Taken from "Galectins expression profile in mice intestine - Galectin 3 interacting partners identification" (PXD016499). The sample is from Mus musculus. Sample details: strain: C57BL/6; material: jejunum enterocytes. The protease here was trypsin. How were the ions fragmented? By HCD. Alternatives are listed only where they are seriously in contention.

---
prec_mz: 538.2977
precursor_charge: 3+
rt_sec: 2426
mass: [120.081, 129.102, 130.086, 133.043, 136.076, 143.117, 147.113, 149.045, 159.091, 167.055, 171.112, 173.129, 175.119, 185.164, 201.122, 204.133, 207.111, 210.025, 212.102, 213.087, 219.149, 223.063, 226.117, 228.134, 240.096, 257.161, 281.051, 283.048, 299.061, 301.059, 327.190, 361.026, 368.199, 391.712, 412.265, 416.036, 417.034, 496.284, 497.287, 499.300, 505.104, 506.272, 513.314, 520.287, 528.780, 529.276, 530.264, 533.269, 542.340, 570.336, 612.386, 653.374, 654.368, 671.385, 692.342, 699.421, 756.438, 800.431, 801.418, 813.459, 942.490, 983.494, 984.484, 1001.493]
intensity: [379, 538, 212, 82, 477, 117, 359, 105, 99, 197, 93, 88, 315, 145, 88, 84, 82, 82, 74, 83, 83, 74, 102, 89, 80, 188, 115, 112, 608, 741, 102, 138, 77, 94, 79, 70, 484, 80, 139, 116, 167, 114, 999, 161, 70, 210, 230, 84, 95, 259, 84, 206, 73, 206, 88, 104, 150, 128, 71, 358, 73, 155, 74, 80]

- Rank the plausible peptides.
  RAIASATEGGSVPQIR - secure, 99%

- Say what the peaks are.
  {"175.119": "y1", "257.161": "y4 2+", "327.190": "b7-H2O 2+", "391.712": "b8-H2O 2+", "412.265": "b4", "496.284": "y4-NH3", "499.300": "b5", "513.314": "y4", "542.340": "a6", "570.336": "b6", "612.386": "y5", "653.374": "b7-H2O", "671.385": "b7", "699.421": "y6", "756.438": "y7", "800.431": "b8", "813.459": "y8", "942.490": "y9", "983.494": "b11-H2O", "984.484": "b11-NH3", "1001.493": "b11"}